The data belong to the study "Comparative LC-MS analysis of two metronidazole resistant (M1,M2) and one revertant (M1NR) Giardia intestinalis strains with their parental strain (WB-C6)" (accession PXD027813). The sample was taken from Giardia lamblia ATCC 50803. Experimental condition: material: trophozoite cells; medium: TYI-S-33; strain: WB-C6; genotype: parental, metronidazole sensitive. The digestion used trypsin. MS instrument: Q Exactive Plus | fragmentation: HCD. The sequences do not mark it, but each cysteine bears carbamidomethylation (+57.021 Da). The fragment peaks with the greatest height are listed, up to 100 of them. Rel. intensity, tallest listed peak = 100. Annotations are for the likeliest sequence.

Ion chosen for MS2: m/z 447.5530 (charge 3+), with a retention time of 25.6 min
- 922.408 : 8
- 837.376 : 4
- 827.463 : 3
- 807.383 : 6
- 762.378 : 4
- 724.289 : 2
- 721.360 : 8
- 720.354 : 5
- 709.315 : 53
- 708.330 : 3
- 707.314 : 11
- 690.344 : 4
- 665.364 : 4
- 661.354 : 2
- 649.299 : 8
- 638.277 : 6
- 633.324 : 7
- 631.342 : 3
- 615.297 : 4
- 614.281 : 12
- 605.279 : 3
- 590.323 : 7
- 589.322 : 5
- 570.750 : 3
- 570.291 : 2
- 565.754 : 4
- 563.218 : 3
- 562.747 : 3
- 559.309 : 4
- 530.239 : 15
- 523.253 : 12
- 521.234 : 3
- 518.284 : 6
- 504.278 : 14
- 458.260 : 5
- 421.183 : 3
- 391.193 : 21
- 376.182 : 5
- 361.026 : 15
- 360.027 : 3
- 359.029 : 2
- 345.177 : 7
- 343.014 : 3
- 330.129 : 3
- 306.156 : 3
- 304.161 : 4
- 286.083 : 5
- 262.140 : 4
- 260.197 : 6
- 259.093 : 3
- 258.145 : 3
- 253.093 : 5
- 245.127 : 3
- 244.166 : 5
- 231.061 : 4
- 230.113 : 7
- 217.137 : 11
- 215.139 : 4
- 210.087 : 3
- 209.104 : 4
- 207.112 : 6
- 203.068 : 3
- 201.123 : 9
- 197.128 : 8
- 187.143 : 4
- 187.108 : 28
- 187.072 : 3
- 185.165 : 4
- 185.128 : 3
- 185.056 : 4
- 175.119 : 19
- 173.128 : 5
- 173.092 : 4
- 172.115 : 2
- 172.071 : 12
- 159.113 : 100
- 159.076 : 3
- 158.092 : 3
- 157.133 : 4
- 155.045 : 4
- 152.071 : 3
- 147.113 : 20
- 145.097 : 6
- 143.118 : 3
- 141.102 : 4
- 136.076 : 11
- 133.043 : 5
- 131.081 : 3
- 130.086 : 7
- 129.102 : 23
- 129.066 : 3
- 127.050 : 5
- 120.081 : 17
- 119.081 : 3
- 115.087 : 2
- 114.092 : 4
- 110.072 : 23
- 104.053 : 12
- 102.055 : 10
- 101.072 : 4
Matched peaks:
ion	m/z
y1	175.119
y2	304.161
y3	391.193
y4	504.278
y5	633.324
y6	720.354
y7	807.383
y8	922.408
y9^2	530.239
y10^2	565.754
y11^2	614.281
b7	708.330
b8	837.376
y1-NH3	158.092
y9-H2O^2	521.234
y11-H2O^2	605.279
imm(E)	102.055
imm(H)	110.072
Proposed sequence: LPAHDSSELSER - very high, 99%
Modified residues: none
Chemical formula: C55H89N17O22
Theoretical neutral mass: 1339.6368 Da
Share of listed intensity explained: 21%
Bond coverage: 11 of 11
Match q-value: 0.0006
Protein's organism: Giardia intestinalis
Observed mass: 1339.637 Da
Stretches of unproven order: none